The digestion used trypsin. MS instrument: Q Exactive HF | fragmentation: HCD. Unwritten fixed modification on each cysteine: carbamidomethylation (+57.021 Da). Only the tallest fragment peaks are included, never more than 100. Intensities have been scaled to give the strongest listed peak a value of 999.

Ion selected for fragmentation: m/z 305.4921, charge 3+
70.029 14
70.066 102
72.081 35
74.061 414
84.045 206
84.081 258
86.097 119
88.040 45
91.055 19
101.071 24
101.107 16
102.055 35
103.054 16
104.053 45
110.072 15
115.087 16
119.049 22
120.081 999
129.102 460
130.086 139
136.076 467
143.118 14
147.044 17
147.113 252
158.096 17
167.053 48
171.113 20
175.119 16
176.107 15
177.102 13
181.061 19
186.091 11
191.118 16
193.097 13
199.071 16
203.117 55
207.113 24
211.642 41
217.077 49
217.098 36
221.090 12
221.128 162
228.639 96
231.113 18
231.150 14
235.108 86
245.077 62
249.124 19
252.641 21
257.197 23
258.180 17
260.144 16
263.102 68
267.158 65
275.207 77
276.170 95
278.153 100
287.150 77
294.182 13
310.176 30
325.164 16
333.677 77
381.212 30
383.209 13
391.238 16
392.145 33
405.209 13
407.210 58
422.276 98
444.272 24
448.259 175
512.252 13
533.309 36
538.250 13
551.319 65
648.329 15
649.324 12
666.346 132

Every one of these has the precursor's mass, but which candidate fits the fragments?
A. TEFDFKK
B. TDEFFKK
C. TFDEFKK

Option C.

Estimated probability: 0.99
Peak identities:
  74.061 y1²⁺
  84.045 imm. E-H2O
  84.081 imm. K-NH3
  88.040 imm. D
  101.107 imm. K
  102.055 imm. E
  120.081 imm. F
  129.102 y1-H2O
  130.086 y1-NH3
  147.113 y1
  211.642 y3²⁺
  221.128 a2
  231.113 b2-H2O
  235.108 int(FD-CO)
  245.077 int(DE)
  249.124 b2
  257.197 y2-H2O
  258.180 y2-NH3
  263.102 int(FD)
  267.158 y4-H2O²⁺
  275.207 y2
  276.170 int(FK)
  325.164 y5-NH3²⁺
  333.677 y5²⁺
  392.145 int(FDE)
  407.210 y6²⁺
  422.276 y3
  533.309 y4-H2O
  551.319 y4
  648.329 y5-H2O
  649.324 y5-NH3
  666.346 y5